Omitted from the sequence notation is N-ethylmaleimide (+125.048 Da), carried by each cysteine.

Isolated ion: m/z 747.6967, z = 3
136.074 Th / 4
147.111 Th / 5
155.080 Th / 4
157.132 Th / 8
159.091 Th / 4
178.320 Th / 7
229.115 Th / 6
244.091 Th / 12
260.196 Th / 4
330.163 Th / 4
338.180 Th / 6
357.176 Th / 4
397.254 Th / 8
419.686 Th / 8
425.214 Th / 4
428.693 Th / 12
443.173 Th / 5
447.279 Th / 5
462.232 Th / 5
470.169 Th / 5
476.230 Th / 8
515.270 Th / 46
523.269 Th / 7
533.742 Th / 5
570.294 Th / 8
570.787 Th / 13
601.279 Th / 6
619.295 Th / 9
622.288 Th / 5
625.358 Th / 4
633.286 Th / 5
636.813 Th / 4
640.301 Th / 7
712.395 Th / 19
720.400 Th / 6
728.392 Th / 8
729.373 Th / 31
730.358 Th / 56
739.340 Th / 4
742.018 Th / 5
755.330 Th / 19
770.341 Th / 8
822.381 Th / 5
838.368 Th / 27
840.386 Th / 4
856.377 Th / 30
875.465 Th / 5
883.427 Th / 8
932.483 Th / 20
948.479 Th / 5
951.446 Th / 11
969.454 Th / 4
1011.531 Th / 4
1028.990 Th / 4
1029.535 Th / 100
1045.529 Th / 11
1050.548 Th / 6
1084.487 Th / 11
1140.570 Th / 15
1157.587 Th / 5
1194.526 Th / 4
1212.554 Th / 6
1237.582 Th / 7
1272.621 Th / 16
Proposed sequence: AIH[Oxidation]SSQDTIDQPGYSLDHIK, probability 0.85
Modified residues: oxidation on H3 | Chemical formula: C96H149N27O35 | Mass error: -1.2 ppm | Intensity explained: 69%
Explained peaks:
136.074 Th / 4 Imm-Y
147.111 Th / 5 y1
155.080 Th / 4 internal-PG
157.132 Th / 8 a2
159.091 Th / 4 ?
178.320 Th / 7 ?
229.115 Th / 6 ?
244.091 Th / 12 internal-QD
260.196 Th / 4 y2
330.163 Th / 4 internal-DTI
338.180 Th / 6 b3
357.176 Th / 4 internal-IDQ
397.254 Th / 8 y3
419.686 Th / 8 b8-H2O^2
425.214 Th / 4 b4
428.693 Th / 12 b8^2
443.173 Th / 5 ?
447.279 Th / 5 ?
462.232 Th / 5 ?
470.169 Th / 5 ?
476.230 Th / 8 b9-H2O^2
515.270 Th / 46 y9^2
523.269 Th / 7 ?
533.742 Th / 5 b10-H2O^2
570.294 Th / 8 y10-H2O^2
570.787 Th / 13 y10-NH3^2
601.279 Th / 6 ?
619.295 Th / 9 ?
622.288 Th / 5 b6-H2O
625.358 Th / 4 y5
633.286 Th / 5 internal-PGYSLD
636.813 Th / 4 y11^2
640.301 Th / 7 b6
712.395 Th / 19 y6
720.400 Th / 6 ?
728.392 Th / 8 ?
729.373 Th / 31 ?
730.358 Th / 56 ?
739.340 Th / 4 ?
742.018 Th / 5 precursor-NH3^3
755.330 Th / 19 b7
770.341 Th / 8 ?
822.381 Th / 5 ?
838.368 Th / 27 b8-H2O
840.386 Th / 4 ?
856.377 Th / 30 b8
875.465 Th / 5 y7
883.427 Th / 8 ?
932.483 Th / 20 y8
948.479 Th / 5 ?
951.446 Th / 11 b9-H2O
969.454 Th / 4 b9
1011.531 Th / 4 y9-H2O
1028.990 Th / 4 y18^2
1029.535 Th / 100 y9
1045.529 Th / 11 ?
1050.548 Th / 6 ?
1084.487 Th / 11 b10
1140.570 Th / 15 y10-NH3
1157.587 Th / 5 y10
1194.526 Th / 4 b11-H2O
1212.554 Th / 6 b11
1237.582 Th / 7 ?
1272.621 Th / 16 y11

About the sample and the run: The study's record names Yarrowia lipolytica and Rhodotorula toruloides. The sample: strain: IFO0880; material: cells; method: label-free data-dependent acquisition, Orbitrap Fusion Lumos. Enzymatic digestion was performed using trypsin. Fragmentation method: HCD.